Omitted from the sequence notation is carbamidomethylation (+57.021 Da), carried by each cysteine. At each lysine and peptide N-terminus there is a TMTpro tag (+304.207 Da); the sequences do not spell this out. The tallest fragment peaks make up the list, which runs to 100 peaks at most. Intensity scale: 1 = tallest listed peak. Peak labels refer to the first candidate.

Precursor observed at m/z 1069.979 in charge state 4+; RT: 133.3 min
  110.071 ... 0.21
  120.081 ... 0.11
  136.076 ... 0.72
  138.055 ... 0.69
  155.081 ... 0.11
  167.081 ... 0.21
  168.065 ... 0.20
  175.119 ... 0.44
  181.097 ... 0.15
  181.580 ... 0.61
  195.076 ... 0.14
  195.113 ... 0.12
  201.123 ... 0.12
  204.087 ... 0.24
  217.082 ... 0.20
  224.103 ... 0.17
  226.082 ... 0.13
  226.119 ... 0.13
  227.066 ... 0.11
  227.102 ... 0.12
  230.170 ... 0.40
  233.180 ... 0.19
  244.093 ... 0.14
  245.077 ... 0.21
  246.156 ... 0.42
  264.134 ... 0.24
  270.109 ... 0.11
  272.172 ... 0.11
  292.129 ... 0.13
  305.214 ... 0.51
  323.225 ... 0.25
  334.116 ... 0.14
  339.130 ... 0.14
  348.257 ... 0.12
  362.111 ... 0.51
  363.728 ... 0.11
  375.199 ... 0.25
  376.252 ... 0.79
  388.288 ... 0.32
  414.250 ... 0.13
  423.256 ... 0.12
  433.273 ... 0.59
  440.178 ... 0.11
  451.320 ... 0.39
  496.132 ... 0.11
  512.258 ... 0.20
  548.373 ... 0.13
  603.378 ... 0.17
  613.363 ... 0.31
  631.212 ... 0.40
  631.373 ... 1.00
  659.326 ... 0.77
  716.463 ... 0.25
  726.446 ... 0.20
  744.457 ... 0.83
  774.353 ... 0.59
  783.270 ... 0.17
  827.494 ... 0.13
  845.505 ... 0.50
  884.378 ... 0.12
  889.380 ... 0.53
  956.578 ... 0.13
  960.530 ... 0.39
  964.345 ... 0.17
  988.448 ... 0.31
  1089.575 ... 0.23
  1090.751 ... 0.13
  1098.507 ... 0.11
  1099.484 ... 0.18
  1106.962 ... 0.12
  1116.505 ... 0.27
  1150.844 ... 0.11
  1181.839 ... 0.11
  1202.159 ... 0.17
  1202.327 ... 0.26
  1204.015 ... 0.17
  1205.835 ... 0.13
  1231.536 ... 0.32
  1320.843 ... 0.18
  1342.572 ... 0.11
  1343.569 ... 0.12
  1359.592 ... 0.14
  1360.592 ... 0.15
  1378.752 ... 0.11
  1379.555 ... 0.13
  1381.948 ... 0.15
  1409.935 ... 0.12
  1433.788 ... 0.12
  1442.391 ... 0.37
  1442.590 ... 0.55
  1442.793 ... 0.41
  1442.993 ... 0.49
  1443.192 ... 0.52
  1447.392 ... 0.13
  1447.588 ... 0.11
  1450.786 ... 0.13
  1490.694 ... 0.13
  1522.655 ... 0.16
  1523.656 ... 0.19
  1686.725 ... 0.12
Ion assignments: 175.119 = y(1) +R, 246.156 = y(2) +A, 375.199 = y(3) +E, 512.258 = y(4) +H, 659.326 = y(5) +F, 774.353 = y(6) +D, 889.380 = y(7) +D, 988.448 = y(8) +V, 1116.505 = y(9) +Q, 1231.536 = y(10) +D, 1359.592 = y(11) +Q, 1522.655 = y(12) +Y, 376.252 = b(1) +A, 433.273 = b(2) +G, 631.373 = b(4) +PT, 744.457 = b(5) +L, 845.505 = b(6) +T, 960.530 = b(7) +D, 1089.575 = b(8) +E, 1490.694 = b(12), 1099.484 = y(9)-17, 1342.572 = y(11)-17, 613.363 = b(4)-18, 726.446 = b(5)-18, 827.494 = b(6)-18, 348.257 = a(1), 603.378 = a(4), 716.463 = a(5), 155.081 = internal GP, 195.113 = internal PP, 217.082 = internal TD, 226.082 = internal EN-18, 227.066 = internal DE-18, 244.093 = internal EN, 245.077 = internal DE, 264.134 = internal YQ-28, 270.109 = internal PGD, 292.129 = internal YQ, 362.111 = internal PPS[Phospho], 631.212 = internal PPS[Phospho]PGD, 110.071 = Imm-H, 120.081 = Imm-F, 136.076 = Imm-Y, 305.214 = intact tag, 1343.569 = y(11)-17 M+1, 1360.592 = y(11) M+1, 1523.656 = y(12) M+1
Leading candidate: AGPTLTDENGDDLGLPPS[Phospho]PGDTSYYQDQVDDFHEAR
Posterior probability: 0.65
Other contenders: AGPTLTDENGDDLGLPPSPGDTS[Phospho]YYQDQVDDFHEAR (confidence 0.20); AGPTLTDENGDDLGLPPSPGDT[Phospho]SYYQDQVDDFHEAR (confidence 0.15)
The site of the modification is ambiguous.
Protein match: Something about silencing protein 10 (UTP3, Q9NQZ2); Position in protein: 20-55; Measured neutral mass: 4275.887 Da

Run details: The sample was obtained from Homo sapiens. Conditions of this sample: material: cortical organoids. Digested with trypsin. Instrument: Orbitrap Fusion Lumos; fragmentation: HCD.